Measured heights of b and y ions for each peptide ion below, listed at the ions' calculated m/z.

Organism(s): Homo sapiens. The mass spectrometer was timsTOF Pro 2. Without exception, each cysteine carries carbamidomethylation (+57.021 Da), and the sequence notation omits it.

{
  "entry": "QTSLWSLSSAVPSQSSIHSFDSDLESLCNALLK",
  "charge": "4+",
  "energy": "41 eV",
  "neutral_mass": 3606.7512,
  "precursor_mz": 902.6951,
  "Mz": [430.230, 524.279, 558.361, 580.821, 616.309, 703.341, 718.392, 816.425, 831.476, 903.457, 918.508, 981.485, 990.489, 1047.550, 1061.526, 1160.634, 1176.063, 1224.569, 1224.589, 1274.123, 1275.661, 1353.158],
  "height": [390, 999, 595, 999, 666, 439, 460, 411, 149, 751, 694, 453, 553, 496, 460, 390, 751, 553, 879, 921, 524, 794],
  "label": ["b4", "y9 2+", "y5", "y10 2+", "b5", "b6", "y6", "b7", "y7", "b8", "y8", "y17 2+", "b9", "y9", "b10", "y10", "y21 2+", "b23 2+", "y22 2+", "y23 2+", "y11", "y25 2+"]
}

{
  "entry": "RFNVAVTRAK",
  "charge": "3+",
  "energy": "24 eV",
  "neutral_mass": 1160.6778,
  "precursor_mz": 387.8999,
  "Mz": [418.220, 475.299, 517.288, 574.367, 645.404],
  "height": [999, 246, 450, 227, 930],
  "label": ["b3", "y4", "b4", "y5", "y6"]
}

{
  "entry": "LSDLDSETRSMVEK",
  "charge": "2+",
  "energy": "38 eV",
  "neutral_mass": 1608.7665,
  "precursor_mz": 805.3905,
  "Mz": [201.123, 276.155, 316.150, 375.224, 429.234, 506.264, 544.261, 593.296, 631.293, 749.397, 760.336, 850.445, 861.384, 979.488, 1017.485, 1066.520, 1104.517, 1181.547, 1235.557, 1334.626, 1409.658, 1463.668],
  "height": [749, 871, 597, 530, 225, 615, 597, 274, 116, 280, 481, 335, 530, 500, 445, 999, 335, 493, 231, 171, 61, 463],
  "label": ["b2", "y2", "b3", "y3", "b4", "y4", "b5", "y5", "b6", "y6", "b7", "y7", "b8", "y8", "b9", "y9", "b10", "y10", "b11", "b12", "y12", "b13"]
}

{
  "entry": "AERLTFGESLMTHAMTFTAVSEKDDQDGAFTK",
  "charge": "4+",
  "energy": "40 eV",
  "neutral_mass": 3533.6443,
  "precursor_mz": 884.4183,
  "Mz": [248.160, 262.147, 470.272, 523.287, 552.788, 562.765, 638.314, 720.336, 737.361, 772.880, 838.400, 888.924, 904.452, 962.458, 991.484, 995.957, 996.427, 1012.982, 1031.475, 1048.501, 1098.035, 1104.568, 1124.522, 1141.551, 1150.529, 1206.072, 1235.609, 1336.657],
  "height": [531, 723, 677, 354, 630, 614, 624, 541, 114, 510, 583, 317, 572, 603, 182, 525, 265, 864, 531, 999, 328, 370, 401, 599, 317, 255, 213, 57],
  "label": ["y2", "y5 2+", "b4", "y5", "b10 2+", "y10 2+", "y6", "y13 2+", "b13 2+", "b14 2+", "b15 2+", "b16 2+", "b8", "b17 2+", "b9", "y18 2+", "y9", "b18 2+", "y19 2+", "b19 2+", "b20 2+", "b10", "y10", "b21 2+", "y21 2+", "b22 2+", "b11", "b12"]
}

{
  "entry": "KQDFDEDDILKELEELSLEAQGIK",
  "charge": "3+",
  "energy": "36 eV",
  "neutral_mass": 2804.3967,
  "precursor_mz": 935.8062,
  "Mz": [317.218, 372.188, 516.314, 634.283, 645.357, 758.441, 793.935, 845.473, 850.477, 878.353, 907.019, 958.557, 980.973, 993.380, 1081.031, 1086.568, 1087.599, 1216.642, 1219.548, 1273.611, 1329.726, 1330.153],
  "height": [873, 303, 274, 155, 555, 363, 599, 666, 999, 363, 807, 481, 148, 540, 696, 755, 311, 385, 621, 703, 696, 614],
  "label": ["y3", "b3", "y5", "b5", "y6", "y7", "y14 2+", "y8", "y15 2+", "b7", "y16 2+", "y9", "b16 2+", "b8", "b18 2+", "y19 2+", "y10", "y11", "b10", "b22 2+", "y12", "b23 2+"]
}

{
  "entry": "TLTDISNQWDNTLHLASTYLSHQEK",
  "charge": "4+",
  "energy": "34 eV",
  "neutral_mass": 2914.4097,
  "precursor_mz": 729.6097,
  "Mz": [431.214, 628.305, 741.389, 745.373, 814.426, 820.389, 873.431, 928.961, 1006.490, 1022.000, 1086.029, 1186.567],
  "height": [617, 746, 999, 470, 676, 805, 229, 711, 294, 776, 429, 511],
  "label": ["b4", "y5", "y6", "b7", "y14 2+", "b14 2+", "b8", "y16 2+", "b18 2+", "y17 2+", "y18 2+", "y20 2+"]
}